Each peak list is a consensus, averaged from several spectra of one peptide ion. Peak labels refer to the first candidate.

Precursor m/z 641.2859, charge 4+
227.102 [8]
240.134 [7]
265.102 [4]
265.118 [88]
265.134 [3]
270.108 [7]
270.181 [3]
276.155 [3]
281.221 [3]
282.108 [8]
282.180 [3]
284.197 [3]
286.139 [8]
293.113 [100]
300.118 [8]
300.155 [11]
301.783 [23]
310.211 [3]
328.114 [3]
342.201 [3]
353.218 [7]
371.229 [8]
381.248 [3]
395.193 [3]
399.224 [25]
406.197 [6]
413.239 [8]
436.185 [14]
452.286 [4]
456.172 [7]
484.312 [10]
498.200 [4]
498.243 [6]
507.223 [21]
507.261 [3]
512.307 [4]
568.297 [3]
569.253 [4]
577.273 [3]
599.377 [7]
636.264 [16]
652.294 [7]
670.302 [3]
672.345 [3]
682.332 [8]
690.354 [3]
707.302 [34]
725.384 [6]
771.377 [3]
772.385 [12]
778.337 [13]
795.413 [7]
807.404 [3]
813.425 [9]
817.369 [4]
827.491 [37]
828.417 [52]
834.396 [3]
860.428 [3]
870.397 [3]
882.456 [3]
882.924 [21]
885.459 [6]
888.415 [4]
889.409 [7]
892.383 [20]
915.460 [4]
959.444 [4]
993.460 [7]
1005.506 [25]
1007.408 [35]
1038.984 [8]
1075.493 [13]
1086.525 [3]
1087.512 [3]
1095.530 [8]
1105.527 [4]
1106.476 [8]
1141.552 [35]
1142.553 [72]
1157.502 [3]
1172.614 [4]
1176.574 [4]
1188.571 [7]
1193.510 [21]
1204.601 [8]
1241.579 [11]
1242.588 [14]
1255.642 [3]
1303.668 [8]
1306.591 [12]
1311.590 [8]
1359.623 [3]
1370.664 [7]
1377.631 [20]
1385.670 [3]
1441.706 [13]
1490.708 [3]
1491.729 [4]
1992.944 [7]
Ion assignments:
mz,ion
276.16,y2
436.19,y3
507.22,y4
636.26,y5
707.30,y6
778.34,y7
892.38,y8
1007.41,y9
1106.48,y10
1193.51,y11
1306.59,y12
1377.63,y13
1490.71,y14
293.11,b2
406.20,b3
1359.62,y13-H2O
1086.53,y21-H3PO4²⁺
1087.51,b10-H3PO4
265.12,a2
300.16,int. ELG
371.23,int. ALSV
1491.73,y14 iso1
Candidates, best first: {"YELGT(ph)AYGHIALSVDNAAEAC(cam)EK": "70%", "YELGTAY(ph)GHIALSVDNAAEAC(cam)EK": "25%"}
Protein: Lactoylglutathione lyase (gloA, P0AC81)

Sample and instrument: Species of origin: Escherichia coli. Fragmentation | HCD.